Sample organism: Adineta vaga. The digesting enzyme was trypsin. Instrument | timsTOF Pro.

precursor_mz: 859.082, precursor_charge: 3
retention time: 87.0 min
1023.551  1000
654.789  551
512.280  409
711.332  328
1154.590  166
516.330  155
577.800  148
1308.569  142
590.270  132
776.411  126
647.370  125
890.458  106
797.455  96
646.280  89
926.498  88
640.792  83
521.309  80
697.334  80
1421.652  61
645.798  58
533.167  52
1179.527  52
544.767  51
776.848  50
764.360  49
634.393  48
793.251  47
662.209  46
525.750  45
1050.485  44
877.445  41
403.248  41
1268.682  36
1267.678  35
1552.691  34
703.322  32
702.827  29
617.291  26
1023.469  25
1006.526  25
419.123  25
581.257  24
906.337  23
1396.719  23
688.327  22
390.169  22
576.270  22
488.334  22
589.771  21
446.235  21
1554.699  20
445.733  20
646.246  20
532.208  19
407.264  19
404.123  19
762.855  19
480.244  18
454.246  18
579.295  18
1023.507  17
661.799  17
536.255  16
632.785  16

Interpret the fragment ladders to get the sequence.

A neutral mass of 2574.224 Da follows from the precursor at m/z 859.082 with charge 3+.

Here is the y series, read from the C-terminus and starting from water plus a proton (19.018):
y? 407.264: +388.246 = a gap of unknown composition
y? 521.309: +114.045 = N
y? 634.393: +113.084 = L/I
y? 797.455: +163.062 = Y
y? 926.498: +129.043 = E
y? 1023.551: +97.053 = P
y? 1154.590: +131.039 = M
y? 1267.678: +113.088 = L/I
y? 1396.719: +129.041 = E
Mass difference, last y ion to MH+: 1178.51 = a gap of unknown composition

Here is the b series, read from the N-terminus and starting from a proton (1.007):
b? 403.248: +402.241 = a gap of unknown composition
b? 516.330: +113.082 = L/I
b? 647.370: +131.040 = M
b? 776.411: +129.041 = E
b? 890.458: +114.047 = N
b? 1050.485: +160.027 = C(+57.02)
b? 1179.527: +129.042 = E
b? 1308.569: +129.042 = E
b? 1421.652: +113.083 = L/I
b? 1552.691: +131.039 = M

Partial sequence: [gap 402.241]LMENC[Carbamidomethyl]EELMPEYLN[gap 388.246]. Mass does not tell L from I, so L stands for either.

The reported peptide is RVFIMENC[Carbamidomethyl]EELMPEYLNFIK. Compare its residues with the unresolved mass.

- RVF: calculated 402.238, observed 402.241
- FIK: calculated 388.247, observed 388.246
Peptide mass: 2574.232 Da (calculated).

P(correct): 0.99
Annotation: 390.17 (int. PEY) | 403.25 (b3) | 404.12 (int. ENC[Carbamidomethyl]) | 407.26 (y3) | 419.12 (int. C[Carbamidomethyl]EE) | 445.73 (b7^2) | 446.24 (b7^2 M+1) | 488.33 (a4) | 512.28 (y8^2) | 516.33 (b4) | 521.31 (y4) | 525.75 (b8^2) | 532.21 (int. C[Carbamidomethyl]EEL) | 533.17 (int. ENC[Carbamidomethyl]E) | 577.80 (y9^2) | 581.26 (b9-H2O^2) | 590.27 (b9^2) | 617.29 (int. PEYLN) | 634.39 (y5) | 646.28 (b10-NH3^2) | 647.37 (b5) | 654.79 (b10^2) | 711.33 (b11^2) | 764.36 (int. PEYLNF) | 776.41 (b6) | 776.85 (b12^2) | 797.46 (y6) | 890.46 (b7) | 926.50 (y7) | 1006.53 (y8-NH3) | 1023.55 (y8) | 1050.49 (b8) | 1154.59 (y9) | 1179.53 (b9) | 1267.68 (y10) | 1268.68 (y10 M+1) | 1308.57 (b10) | 1396.72 (y11) | 1421.65 (b11) | 1552.69 (b12)